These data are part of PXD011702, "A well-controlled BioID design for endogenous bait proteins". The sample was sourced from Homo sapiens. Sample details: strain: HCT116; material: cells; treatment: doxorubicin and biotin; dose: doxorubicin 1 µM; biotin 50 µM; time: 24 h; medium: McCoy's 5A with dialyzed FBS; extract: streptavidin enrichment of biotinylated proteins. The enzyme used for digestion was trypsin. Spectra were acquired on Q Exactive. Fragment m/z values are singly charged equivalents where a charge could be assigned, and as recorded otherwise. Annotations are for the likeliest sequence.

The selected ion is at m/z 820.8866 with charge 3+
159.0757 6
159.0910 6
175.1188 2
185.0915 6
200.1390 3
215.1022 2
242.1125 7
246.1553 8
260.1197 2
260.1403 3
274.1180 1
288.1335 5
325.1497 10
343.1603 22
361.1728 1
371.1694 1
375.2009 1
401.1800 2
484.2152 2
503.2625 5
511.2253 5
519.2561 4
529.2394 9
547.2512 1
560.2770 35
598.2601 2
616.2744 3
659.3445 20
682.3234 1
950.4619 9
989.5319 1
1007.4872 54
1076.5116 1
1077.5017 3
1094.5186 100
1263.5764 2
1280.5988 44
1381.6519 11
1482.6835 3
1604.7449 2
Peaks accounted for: no assignments
Top hit: unknown